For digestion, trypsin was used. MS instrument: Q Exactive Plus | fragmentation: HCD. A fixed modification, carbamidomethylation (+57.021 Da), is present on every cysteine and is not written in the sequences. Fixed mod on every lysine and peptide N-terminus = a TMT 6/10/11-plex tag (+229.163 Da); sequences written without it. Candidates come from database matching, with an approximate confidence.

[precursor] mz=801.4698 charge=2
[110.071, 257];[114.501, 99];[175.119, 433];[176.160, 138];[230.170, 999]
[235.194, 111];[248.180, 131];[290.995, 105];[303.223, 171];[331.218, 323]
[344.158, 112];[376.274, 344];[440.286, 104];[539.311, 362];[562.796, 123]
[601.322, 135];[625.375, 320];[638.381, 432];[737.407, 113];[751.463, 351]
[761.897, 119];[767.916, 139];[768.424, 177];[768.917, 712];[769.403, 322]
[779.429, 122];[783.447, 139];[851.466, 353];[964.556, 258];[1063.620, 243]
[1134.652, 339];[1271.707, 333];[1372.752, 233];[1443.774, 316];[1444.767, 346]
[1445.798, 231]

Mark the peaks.
110.071 immonium H | 175.119 y1 | 230.170 whole tag | 303.223 a1 | 331.218 b1 | 440.286 a2 | 539.311 b3 | 601.322 b9++ | 625.375 y5 | 638.381 b4 | 751.463 b5 | 851.466 y7 | 964.556 y8 | 1063.620 y9 | 1134.652 y10 | 1271.707 y11

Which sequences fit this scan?
THAVLPEHSLLR
Est. probability: 99%
Lower-ranked matches: none close

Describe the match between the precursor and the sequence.
We calculate m/z 801.4699, so the error is -0.1 ppm.

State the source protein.
Enoyl-[acyl-carrier-protein] reductase, mitochondrial (MECR, A0A8V0YNQ7), residues 132 to 143.

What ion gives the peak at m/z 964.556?
m/z 964.556: y8, the last 8 residues (LPEHSLLR), charge 1+.

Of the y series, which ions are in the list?
y1, y5, y7, y8, y9, y10 and y11.